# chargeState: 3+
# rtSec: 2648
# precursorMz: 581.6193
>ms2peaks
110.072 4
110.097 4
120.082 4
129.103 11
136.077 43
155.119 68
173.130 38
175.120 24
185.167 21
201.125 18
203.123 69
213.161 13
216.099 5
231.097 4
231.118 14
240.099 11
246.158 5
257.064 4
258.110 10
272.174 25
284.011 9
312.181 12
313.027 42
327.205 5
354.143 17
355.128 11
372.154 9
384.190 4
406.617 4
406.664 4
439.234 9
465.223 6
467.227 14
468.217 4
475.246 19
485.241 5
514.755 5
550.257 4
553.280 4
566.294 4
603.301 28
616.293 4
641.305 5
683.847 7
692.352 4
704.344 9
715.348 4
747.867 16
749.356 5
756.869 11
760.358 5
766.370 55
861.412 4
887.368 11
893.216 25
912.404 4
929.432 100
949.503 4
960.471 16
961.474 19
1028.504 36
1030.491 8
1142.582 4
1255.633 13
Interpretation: VMQ(+0.98)QNLVYYQYHR
Match confidence: strong
Close rivals: VMQQ(+0.98)NLVYYQYHR - very weak
Localization is not certain.
PTMs: deamidation on Q3; Molecular formula: C79H115N21O22S; Monoisotopic mass: 1741.8246 Da; Share of listed intensity explained: 52%; Source protein: Cartilage-associated protein (CRTAP, O75718); Taxon: Homo sapiens
Annotation for the leading candidate: 175.120 (y1 +R) | 312.181 (y2 +H) | 475.246 (y3 +Y) | 603.301 (y4 +Q) | 766.370 (y5 +Y) | 929.432 (y6 +Y) | 465.223 (y6 2+) | 1028.504 (y7 +V) | 514.755 (y7 2+) | 1255.633 (y9 +NL) | 692.352 (y10 2+ +Q) | 756.869 (y11 2+ +Q(+0.98)) | 231.118 (b2 +VM) | 715.348 (b6) | 912.404 (y6-NH3) | 203.123 (a2) | 185.167 (int(LV-CO)) | 213.161 (int(LV)) | 258.110 (int(Q(+0.98)Q)) | 327.205 (int(NLV)) | 372.154 (int(Q(+0.98)QN)) | 485.241 (int(Q(+0.98)QNL)) | 110.072 (H immonium) | 136.077 (Y immonium)

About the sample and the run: Species sampled: Homo sapiens. The peptides come from proteins digested with trypsin. Ion dissociation was performed by HCD.